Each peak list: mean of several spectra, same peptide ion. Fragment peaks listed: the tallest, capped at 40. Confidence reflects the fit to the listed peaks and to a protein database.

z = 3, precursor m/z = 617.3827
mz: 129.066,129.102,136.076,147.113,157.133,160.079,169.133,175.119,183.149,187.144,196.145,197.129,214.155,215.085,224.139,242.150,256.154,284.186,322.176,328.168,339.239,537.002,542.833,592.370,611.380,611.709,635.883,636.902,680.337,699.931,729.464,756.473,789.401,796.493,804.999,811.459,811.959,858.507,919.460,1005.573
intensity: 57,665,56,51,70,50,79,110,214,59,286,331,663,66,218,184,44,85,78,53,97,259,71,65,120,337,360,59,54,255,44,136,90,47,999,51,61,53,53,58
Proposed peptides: {"QLPLKSVALILAGGRGTR": "90%"}
Intensity explained: 61%; Protein: Glucose-1-phosphate adenylyltransferase (glgC, P0A6V1); Position in protein: 15-32
Marked peaks: 129.07 = int. AG; 175.12 = y1; 214.16 = a2; 224.14 = b2-H2O; 242.15 = b2; 322.18 = b3-NH3; 328.17 = int. GGRG; 339.24 = int. PLK; 537.00 = y16^3+; 542.83 = y11^2+; 592.37 = y12^2+; 611.38 = prec-H2O^3+; 611.71 = prec-NH3^3+; 635.88 = y13^2+; 699.93 = y14^2+; 756.47 = y15^2+; 796.49 = y16-NH3^2+; 805.00 = y16^2+

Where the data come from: Origin (species): Escherichia coli. Fragmentation | HCD.